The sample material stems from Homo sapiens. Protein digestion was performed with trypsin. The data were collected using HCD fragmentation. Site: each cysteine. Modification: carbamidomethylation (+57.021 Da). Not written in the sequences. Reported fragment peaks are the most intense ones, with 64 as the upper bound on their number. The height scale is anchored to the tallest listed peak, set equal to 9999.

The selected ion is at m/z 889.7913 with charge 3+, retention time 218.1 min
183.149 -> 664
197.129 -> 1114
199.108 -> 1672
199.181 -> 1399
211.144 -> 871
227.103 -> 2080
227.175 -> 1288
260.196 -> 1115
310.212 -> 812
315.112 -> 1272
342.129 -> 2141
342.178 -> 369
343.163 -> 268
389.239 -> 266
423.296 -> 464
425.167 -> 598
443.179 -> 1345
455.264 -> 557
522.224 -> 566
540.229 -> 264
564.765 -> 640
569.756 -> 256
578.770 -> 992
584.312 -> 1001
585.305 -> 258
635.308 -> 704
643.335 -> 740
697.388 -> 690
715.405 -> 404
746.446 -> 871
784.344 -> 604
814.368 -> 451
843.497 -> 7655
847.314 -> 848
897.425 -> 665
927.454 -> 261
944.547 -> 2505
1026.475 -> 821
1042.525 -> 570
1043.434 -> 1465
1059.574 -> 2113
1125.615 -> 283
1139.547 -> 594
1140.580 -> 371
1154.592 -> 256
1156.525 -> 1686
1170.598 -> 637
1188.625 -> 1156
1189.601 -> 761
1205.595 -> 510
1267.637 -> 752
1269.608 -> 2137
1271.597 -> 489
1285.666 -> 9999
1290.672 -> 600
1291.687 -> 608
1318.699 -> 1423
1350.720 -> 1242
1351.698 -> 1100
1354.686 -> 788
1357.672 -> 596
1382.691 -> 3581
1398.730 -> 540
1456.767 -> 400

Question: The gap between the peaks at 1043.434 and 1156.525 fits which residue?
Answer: The gap equals 113.091 and corresponds to leucine or isoleucine (L/I), which has a residue mass of 113.084.

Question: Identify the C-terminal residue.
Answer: Lysine (K).

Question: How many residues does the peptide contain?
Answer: Its length is 24 residues.

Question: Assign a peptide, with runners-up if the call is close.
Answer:
#1 GGDGPM(+15.99)CRPVILLPEDTPPFLELK | 99%

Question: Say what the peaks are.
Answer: 183.149 [int. LP-28] | 197.129 [int. PV] | 199.108 [int. TP] | 199.181 [int. IL-28] | 211.144 [int. LP] | 227.103 [int. PE] | 227.175 [int. IL] | 260.196 [y2] | 310.212 [int. PVI] | 342.129 [int. PED] | 342.178 [int. PPF] | 389.239 [y3] | 423.296 [int. PVIL] | 443.179 [int. PEDT] | 455.264 [int. PPFL] | 522.224 [b10(2+)] | 540.229 [int. PEDTP] | 569.756 [b11-18(2+)] | 578.770 [b11(2+)] | 584.312 [int. PPFLE] | 635.308 [b12(2+)] | 643.335 [y11(2+)] | 697.388 [int. PPFLEL] | 746.446 [y6] | 843.497 [y7] | 847.314 [b8] | 944.547 [y8] | 1043.434 [b10] | 1059.574 [y9] | 1156.525 [b11] | 1170.598 [y10-18] | 1188.625 [y10] | 1269.608 [b12] | 1285.666 [y11] | 1318.699 [b13-64] | 1382.691 [b13]

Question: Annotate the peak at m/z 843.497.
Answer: m/z 843.497 = y7; the last 7 residues (PPFLELK), charge 1+.

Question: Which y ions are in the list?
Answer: y2, y3, y6, y7, y8, y9, y10 and y11.